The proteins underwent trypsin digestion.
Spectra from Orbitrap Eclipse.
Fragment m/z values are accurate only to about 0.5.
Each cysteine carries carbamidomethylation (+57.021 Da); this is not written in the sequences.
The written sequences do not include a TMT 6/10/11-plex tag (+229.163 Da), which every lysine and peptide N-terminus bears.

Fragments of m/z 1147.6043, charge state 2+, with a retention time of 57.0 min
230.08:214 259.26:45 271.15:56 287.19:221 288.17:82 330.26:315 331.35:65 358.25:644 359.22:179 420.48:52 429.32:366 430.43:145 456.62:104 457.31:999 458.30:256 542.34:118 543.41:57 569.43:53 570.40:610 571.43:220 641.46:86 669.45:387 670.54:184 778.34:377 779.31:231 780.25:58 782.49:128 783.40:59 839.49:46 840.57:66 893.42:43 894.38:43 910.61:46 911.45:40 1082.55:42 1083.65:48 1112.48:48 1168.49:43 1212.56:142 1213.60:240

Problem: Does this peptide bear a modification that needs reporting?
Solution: Nope.

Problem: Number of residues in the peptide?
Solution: A total of 21 residues.

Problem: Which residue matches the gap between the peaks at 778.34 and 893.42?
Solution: Difference 115.08, in line with aspartate (D) (residue mass 115.03).

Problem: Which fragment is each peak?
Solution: 288.17 is y2; 359.22 is y3; 778.34 is y7; 893.42 is y8; 1212.56 is y11; 287.19 is b1; 358.25 is b2; 457.31 is b3; 570.40 is b4; 669.45 is b5; 782.49 is b6; 839.49 is b7; 910.61 is b8; 1082.55 is b10; 271.15 is y2-NH3; 259.26 is a1; 330.26 is a2; 429.32 is a3; 542.34 is a4; 641.46 is a5; 458.30 is b3 iso1; 571.43 is b4 iso1; 670.54 is b5 iso1; 779.31 is y7 iso1; 783.40 is b6 iso1

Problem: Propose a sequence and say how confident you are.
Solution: GAVIVLGAGDTAFDCATSALR 99%

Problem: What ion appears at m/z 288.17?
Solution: m/z: 288.17 | Ion: y2 | Description: the last 2 residues (LR), charge 1+

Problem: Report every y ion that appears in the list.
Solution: y2, y3, y7, y8 and y11.

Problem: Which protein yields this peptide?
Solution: Dihydropyrimidine dehydrogenase [NADP(+)] (Dpyd, Q8CHR6), residues 333 to 353.